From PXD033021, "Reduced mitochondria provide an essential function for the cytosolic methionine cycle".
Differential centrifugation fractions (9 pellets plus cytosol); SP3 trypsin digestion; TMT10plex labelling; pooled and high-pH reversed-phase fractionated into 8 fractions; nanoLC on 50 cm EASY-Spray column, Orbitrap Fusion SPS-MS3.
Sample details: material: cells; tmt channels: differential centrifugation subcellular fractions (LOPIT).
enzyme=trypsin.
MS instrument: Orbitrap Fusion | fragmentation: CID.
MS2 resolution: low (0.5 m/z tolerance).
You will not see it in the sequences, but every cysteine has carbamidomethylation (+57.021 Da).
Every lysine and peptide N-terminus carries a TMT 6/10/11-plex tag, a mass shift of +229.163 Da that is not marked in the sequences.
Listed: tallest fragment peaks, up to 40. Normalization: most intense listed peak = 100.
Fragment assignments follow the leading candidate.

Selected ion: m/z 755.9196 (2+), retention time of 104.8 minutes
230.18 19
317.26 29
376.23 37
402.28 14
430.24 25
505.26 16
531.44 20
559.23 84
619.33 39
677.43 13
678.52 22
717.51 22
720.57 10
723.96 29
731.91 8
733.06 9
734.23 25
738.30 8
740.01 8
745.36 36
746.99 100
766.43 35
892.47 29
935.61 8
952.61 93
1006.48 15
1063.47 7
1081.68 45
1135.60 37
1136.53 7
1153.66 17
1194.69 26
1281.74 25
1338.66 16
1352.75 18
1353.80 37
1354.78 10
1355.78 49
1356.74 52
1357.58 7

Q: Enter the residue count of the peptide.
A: It has 8 residues.

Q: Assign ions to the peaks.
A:
- 317.26: b1
- 376.23: y1
- 402.28: a2
- 430.24: b2
- 505.26: y2
- 531.44: a3
- 559.23: b3
- 619.33: y3
- 745.36: b4
- 746.99: precursor-H2O^2+
- 766.43: y4
- 892.47: b5
- 952.61: y5
- 1006.48: b6
- 1063.47: y6-H2O
- 1081.68: y6
- 1135.60: b7
- 1136.53: b7 13C
- 1194.69: y7

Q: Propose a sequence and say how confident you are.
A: SIEWFNEK
Probability: 99%
Other possibilities: none